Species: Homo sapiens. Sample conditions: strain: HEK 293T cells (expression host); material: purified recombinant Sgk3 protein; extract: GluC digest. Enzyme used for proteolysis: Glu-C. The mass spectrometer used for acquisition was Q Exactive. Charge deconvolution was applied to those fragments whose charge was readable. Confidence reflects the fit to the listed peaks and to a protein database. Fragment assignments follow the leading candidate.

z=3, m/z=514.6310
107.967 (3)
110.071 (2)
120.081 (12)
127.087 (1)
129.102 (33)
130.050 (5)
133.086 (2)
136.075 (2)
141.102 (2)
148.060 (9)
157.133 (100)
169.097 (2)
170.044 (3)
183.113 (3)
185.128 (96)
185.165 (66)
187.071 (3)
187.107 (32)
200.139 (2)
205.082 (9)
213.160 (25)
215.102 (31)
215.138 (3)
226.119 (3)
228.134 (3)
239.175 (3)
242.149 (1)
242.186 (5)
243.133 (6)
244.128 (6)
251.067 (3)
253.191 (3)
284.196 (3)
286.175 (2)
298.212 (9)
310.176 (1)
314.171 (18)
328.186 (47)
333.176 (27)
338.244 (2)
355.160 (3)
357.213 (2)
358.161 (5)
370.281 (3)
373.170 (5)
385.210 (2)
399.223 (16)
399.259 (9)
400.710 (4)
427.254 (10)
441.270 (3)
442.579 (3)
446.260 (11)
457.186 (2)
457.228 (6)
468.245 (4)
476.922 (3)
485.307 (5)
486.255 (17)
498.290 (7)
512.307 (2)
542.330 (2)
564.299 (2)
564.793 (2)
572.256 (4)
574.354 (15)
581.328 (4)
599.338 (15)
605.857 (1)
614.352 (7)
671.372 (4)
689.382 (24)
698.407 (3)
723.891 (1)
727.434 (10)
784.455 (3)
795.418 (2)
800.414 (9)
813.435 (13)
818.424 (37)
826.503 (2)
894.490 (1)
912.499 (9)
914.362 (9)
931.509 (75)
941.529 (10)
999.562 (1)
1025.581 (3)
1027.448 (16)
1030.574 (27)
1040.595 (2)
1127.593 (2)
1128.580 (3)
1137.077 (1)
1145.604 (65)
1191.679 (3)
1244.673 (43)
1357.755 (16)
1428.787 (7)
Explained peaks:
130.050,y1-H2O
148.060,y1
157.133,a2
185.128,b2
185.165,int. LV-CO
187.071,y2-H2O
187.107,int. VD-CO
205.082,y2
213.160,int. LV
215.102,int. VD
215.138,int. LE-CO
242.186,int. KL
243.133,int. LE
244.128,int. DK
284.196,int. ALV
298.212,b3
314.171,int. VDV
328.186,int. LVD
333.176,y3
355.160,int. EDK-H2O
357.213,int. DKL
358.161,int. LED
370.281,int. KLK
373.170,int. EDK
399.223,int. ALVD
400.710,y7-H2O^2
427.254,int. LVDV
446.260,y4
457.228,int. DVLE
485.307,int. DKLK
486.255,int. LEDK
512.307,b5
564.299,y10-H2O^2
564.793,y10-NH3^2
574.354,y5
671.372,y6-H2O
689.382,y6
800.414,y7-H2O
818.424,y7
931.509,y8
1030.574,y9
1127.593,y10-H2O
1128.580,y10-NH3
1145.604,y10
1244.673,y11
1357.755,y12
1428.787,y13
Best hit: LALVDVLEDKLKGE (95%)
Mods: none; Molecular formula: C69H120N16O23; Intensity explained: 79%; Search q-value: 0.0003